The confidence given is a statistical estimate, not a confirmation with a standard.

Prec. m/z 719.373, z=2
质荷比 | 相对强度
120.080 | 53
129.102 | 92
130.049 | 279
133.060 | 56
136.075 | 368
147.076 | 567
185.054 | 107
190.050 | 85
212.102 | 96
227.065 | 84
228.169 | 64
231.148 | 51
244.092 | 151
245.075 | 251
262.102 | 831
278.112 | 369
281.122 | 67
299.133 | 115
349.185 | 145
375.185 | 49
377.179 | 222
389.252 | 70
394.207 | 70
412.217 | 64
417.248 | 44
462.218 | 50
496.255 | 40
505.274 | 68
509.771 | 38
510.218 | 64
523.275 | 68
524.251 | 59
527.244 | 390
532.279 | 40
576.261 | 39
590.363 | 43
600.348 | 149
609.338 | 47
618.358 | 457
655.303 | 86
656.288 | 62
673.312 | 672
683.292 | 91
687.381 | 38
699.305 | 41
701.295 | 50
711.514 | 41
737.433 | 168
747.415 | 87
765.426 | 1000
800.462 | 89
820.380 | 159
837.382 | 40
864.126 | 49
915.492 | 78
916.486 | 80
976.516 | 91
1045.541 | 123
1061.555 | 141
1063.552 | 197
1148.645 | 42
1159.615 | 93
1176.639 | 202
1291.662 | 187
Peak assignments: 147.076 is y1, 262.102 is y2, 375.185 is y3, 462.218 is y4, 576.261 is y5, 673.312 is y6, 820.380 is y7, 1061.555 is y9, 278.112 is b3, 377.179 is b4, 505.274 is b5, 618.358 is b6, 765.426 is b7, 976.516 is b9, 1063.552 is b10, 532.279 is b10++, 1176.639 is b11, 1291.662 is b12, 130.049 is y1-NH3, 244.092 is y2-H2O, 245.075 is y2-NH3, 655.303 is y6-H2O, 656.288 is y6-NH3, 600.348 is b6-H2O, 747.415 is b7-H2O, 1045.541 is b10-H2O, 523.275 is b10-H2O++, 1159.615 is b11-NH3, 349.185 is a4, 590.363 is a6, 737.433 is a7, 1148.645 is a11, 212.102 is PN internal, 228.169 is VK internal, 281.122 is PNS-H2O internal, 299.133 is PNS internal, 389.252 is KLF internal, 412.217 is PNSL internal, 527.244 is PNSLD internal, 120.080 is F immonium, 136.075 is Y immonium
Top candidate: GGYVKLFPNSLDQ [confident]
Chemical formula: C66H100N16O20
Matched intensity: 85%
Measured neutral mass: 1436.731 Da
Residues the ladder does not order: G1-Y3

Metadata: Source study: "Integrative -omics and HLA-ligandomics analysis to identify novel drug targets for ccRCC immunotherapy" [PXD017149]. organism=Homo sapiens. Data were acquired on peptides that had not been treated with a protease. Fragmentation: HCD; instrument: LTQ Orbitrap.